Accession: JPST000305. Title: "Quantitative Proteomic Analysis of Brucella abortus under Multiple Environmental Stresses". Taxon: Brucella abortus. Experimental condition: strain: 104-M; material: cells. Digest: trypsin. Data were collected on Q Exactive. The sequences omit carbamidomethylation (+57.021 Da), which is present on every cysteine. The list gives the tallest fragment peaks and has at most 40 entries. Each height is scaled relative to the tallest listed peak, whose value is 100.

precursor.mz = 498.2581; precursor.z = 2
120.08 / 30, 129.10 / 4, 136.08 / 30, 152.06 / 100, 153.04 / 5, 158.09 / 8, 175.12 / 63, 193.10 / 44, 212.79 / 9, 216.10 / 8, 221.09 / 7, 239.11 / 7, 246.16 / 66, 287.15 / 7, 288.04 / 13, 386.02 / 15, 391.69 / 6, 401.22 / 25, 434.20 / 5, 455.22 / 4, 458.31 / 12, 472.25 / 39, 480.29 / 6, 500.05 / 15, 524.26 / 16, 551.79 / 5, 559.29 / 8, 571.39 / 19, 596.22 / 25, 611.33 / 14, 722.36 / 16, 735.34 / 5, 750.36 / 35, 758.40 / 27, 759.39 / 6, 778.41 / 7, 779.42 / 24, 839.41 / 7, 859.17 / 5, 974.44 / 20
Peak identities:
175.12,y(1) +R
246.16,y(2) +A
472.25,y(4) +PE
221.09,b(2) +GY
750.36,b(6)
158.09,y(1)-NH3
455.22,y(4)-NH3
611.33,y(5)-NH3
758.40,y(6)-NH3
193.10,a(2)
722.36,a(6)
120.08,immonium F
136.08,immonium Y
Peptide: GYFRPEAR
Confidence in the match: very high
Formula: C45H66N14O12
Monoisotopic mass: 994.4985 Da
Error: +3.2 ppm
Cleavages seen: 4 of 7
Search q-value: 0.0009
Protein: tRNA (cytidine/uridine-2'-O-)-methyltransferase TrmJ (trmJ, Q57CU5)
Species: Brucella abortus
Neutral mass: 994.502 Da
Residues whose order the peaks leave open: G1-Y2, F3-R4, P5-E6